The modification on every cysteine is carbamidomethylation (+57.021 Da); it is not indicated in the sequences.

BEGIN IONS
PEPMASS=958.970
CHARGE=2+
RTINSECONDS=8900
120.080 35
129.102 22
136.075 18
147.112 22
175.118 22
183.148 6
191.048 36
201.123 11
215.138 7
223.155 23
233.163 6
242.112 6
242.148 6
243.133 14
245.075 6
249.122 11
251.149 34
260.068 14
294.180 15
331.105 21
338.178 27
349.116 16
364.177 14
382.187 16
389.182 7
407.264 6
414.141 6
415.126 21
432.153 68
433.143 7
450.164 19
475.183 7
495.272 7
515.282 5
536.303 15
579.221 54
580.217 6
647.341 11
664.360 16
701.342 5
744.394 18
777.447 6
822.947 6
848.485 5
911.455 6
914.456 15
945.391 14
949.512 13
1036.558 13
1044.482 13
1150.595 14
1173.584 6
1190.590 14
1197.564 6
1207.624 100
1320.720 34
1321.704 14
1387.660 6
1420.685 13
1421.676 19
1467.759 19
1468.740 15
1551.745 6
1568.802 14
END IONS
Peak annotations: {"y1": 147.112, "y2": 294.180, "y3": 407.264, "y4": 536.303, "y5": 664.360, "y6": 777.447, "y7": 848.485, "y8": 949.512, "y9": 1036.558, "y10": 1150.595, "y11": 1207.624, "y12": 1320.720, "y13": 1467.759, "y14": 1568.802, "b1": 191.048, "b3": 349.116, "b4": 450.164, "y1-H2O": 129.102, "y5-NH3": 647.341, "y11-NH3": 1190.590, "b2-H2O": 260.068, "b3-H2O": 331.105, "b4-H2O": 432.153, "b5-H2O": 579.221, "internal EL-CO": 215.138, "internal IQ": 242.148, "internal EL": 243.133, "internal TF": 249.122, "imm F": 120.080}
Suggested sequence: (carb)-M(ox)SATFIGNSTAIQELFK
Estimated confidence: 99%
Modifications: carbamylation on the N-terminus and oxidation on M1; Theoretical neutral mass: 1915.9350 Da; Intensity explained: 61%

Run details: The sample was taken from Homo sapiens. The sample: run type: fraction series; strain: HEK293; material: cells; dose: 1 mg peptide; fraction: 01. Protein digestion was performed with trypsin. Method used for fragmentation: HCD.